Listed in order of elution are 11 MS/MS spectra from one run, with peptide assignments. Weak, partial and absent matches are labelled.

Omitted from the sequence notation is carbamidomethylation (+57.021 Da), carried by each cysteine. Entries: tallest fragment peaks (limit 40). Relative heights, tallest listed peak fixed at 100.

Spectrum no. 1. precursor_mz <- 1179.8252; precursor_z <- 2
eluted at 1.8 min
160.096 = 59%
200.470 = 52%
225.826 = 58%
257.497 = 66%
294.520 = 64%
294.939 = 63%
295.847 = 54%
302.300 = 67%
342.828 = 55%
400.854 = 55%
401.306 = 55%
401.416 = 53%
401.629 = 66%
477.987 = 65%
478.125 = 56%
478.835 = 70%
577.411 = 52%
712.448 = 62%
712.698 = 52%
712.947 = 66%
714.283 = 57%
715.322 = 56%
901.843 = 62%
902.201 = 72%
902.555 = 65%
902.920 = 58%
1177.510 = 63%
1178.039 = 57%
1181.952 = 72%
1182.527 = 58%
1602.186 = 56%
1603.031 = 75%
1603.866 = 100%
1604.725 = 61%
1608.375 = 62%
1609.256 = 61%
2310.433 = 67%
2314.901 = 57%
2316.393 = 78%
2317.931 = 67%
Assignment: unassigned

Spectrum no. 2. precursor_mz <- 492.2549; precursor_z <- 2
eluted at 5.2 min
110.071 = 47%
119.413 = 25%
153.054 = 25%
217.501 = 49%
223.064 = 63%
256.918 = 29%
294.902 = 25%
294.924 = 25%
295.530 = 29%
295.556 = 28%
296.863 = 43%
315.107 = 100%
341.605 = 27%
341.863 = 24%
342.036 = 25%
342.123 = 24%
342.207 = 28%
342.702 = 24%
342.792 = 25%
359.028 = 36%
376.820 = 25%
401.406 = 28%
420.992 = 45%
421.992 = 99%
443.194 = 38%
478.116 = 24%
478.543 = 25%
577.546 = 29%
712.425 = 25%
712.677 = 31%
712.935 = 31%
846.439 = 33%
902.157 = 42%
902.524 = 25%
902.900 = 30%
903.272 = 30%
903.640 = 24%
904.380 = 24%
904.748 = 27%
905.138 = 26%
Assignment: HSSQIQQR
Estimated confidence: about even
Alternatives: none close
Peak labels:
- 110.071: H immonium
- 846.439: y7

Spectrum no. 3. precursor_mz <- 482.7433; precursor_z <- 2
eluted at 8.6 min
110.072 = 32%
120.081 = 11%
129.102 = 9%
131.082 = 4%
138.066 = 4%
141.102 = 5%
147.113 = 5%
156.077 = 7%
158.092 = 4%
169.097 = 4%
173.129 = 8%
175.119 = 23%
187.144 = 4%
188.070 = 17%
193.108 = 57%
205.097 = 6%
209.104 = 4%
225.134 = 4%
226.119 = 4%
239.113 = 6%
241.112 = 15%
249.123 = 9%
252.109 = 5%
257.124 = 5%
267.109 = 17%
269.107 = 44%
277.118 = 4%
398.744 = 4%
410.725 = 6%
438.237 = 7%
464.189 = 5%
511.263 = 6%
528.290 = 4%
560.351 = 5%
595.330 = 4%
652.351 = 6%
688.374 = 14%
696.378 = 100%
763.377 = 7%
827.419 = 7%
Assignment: no reliable match

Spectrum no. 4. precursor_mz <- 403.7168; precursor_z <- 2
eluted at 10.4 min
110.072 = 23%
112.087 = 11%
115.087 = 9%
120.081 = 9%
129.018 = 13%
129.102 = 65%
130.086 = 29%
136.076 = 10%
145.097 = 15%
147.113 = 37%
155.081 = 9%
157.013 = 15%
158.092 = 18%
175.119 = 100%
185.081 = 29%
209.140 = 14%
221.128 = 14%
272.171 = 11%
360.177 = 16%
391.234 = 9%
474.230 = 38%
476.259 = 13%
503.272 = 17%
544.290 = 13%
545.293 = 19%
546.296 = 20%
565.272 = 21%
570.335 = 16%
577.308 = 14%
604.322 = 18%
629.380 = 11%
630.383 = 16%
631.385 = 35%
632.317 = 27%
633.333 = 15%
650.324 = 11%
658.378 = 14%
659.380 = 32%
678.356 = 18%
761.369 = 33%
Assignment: unassigned

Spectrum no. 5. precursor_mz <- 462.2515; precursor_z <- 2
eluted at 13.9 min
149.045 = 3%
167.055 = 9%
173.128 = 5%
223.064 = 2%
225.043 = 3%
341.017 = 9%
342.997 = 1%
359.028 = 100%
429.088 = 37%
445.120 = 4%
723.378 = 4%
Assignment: TVGESFRK
Estimated confidence: about even
Alternatives: none close
Peak labels:
- 173.128: a2
- 723.378: y6

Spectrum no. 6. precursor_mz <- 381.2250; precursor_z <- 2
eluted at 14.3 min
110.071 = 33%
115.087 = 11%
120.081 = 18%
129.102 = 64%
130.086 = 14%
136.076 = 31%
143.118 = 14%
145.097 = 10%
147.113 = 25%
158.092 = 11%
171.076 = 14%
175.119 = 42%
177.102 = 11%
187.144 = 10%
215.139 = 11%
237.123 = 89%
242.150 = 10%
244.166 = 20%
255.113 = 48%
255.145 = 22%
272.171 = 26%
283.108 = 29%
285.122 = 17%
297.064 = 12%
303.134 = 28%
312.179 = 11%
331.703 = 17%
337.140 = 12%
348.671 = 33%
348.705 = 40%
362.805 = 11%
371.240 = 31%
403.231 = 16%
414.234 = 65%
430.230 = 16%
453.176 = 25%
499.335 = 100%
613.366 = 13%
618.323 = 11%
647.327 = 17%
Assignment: unassigned

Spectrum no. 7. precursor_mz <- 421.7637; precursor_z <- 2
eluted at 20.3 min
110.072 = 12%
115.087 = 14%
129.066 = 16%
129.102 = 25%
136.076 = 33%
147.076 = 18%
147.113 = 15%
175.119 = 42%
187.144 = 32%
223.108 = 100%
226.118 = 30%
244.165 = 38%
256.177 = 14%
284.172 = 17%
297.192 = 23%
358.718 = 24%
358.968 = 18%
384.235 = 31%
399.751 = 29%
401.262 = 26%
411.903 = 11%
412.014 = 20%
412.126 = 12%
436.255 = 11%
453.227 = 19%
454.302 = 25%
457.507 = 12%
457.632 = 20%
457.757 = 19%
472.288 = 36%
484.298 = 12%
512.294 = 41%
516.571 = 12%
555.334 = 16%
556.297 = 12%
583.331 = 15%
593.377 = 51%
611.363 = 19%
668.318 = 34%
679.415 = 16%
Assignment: TLRPSLR
Estimated confidence: more likely than not
Alternatives: none close
Peak labels:
- 175.119: y1
- 187.144: a2
- 472.288: y4
- 555.334: b5
- 611.363: y5-NH3
Apparently also in the isolation window: RVQQAPQPLPK [z=3] - y1 147.113, y2 244.165, b2 256.177, b3 384.235, y4 454.302, b4 512.294, b5 583.331, y6 679.415

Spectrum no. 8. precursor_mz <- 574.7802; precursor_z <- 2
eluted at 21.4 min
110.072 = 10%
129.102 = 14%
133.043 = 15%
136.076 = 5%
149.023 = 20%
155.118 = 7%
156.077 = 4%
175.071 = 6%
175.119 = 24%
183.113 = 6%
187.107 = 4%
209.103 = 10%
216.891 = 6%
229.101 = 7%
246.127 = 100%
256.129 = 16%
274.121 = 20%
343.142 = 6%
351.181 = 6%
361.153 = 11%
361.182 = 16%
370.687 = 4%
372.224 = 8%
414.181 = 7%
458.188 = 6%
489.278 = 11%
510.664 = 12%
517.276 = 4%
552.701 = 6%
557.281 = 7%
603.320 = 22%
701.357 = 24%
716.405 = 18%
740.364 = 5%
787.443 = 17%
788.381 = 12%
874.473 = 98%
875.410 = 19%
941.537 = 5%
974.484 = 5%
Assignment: SSVSSPDSNIR
Estimated confidence: highly likely
Alternatives: none close
Cleavages seen: 6 of 10
Peak labels:
- 175.071: b2
- 175.119: y1
- 256.129: b3-H2O
- 351.181: y6(2+)
- 489.278: y4
- 701.357: y6
- 788.381: y7
- 875.410: y8
- 974.484: y9

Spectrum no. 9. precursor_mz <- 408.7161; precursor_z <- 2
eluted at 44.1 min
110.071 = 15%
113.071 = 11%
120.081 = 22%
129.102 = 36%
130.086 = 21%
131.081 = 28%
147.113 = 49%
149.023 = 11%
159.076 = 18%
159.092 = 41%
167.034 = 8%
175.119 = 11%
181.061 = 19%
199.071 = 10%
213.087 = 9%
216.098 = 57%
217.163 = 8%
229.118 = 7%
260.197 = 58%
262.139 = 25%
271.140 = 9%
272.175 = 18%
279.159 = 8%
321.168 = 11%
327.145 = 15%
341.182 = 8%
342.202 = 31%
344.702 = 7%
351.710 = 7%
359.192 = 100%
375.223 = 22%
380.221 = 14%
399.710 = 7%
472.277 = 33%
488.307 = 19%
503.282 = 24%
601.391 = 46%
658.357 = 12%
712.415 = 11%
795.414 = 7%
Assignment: GTWLPDK
Estimated confidence: highly likely
Alternatives: none close
Cleavages seen: 5 of 6
Peak labels:
- 129.102: y1-H2O
- 130.086: y1-NH3
- 131.081: a2
- 147.113: y1
- 159.076: b2
- 159.092: W immonium
- 213.087: internal PD
- 262.139: y2
- 321.168: y5-NH3(2+)
- 327.145: b3-H2O
- 341.182: y3-H2O
- 359.192: y3
- 399.710: prec-H2O(2+)
- 472.277: y4
- 658.357: y5

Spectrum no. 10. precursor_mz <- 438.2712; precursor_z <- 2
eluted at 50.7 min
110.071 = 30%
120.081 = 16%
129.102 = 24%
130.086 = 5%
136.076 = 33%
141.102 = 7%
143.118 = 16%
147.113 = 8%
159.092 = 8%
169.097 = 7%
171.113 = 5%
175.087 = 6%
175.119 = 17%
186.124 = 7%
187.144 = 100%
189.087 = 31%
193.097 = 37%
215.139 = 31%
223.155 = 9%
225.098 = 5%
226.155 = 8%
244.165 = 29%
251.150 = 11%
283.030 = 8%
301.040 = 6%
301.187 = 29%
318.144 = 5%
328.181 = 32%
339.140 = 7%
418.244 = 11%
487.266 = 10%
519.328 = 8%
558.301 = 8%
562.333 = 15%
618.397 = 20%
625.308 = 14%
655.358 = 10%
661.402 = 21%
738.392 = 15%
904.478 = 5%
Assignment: KLDFKPK
Estimated confidence: about even
Alternatives: none close
Peak labels:
- 120.081: F immonium
- 129.102: y1-H2O
- 130.086: y1-NH3
- 147.113: y1
- 226.155: y2-H2O
- 244.165: y2
- 519.328: y4
Apparently also in the isolation window: GYPAWPGK [z=2] - y3 301.187, b3 318.144, y4 487.266, y5 558.301, y6 655.358

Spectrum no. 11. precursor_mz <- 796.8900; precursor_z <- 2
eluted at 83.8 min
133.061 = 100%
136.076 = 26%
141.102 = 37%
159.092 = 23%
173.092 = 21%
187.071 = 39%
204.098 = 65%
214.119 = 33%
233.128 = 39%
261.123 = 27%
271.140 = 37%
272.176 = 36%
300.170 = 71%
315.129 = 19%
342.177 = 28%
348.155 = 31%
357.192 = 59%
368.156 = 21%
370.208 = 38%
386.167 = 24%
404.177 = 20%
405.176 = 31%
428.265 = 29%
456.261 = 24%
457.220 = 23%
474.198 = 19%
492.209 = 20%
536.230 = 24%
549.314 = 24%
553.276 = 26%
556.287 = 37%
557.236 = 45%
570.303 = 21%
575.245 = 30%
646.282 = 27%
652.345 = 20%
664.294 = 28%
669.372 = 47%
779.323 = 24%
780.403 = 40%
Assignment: no confident match

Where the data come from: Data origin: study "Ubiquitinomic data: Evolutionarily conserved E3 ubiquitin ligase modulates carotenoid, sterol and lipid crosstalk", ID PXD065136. Biological source: Phaffia rhodozyma. Recorded for this sample: strain: CBS 6938; material: cells; time: 12 h culture; extract: K-ε-GG ubiquitin remnant peptide enrichment. The digestion used trypsin. Note that the data were acquired on Q Exactive HF-X with HCD fragmentation.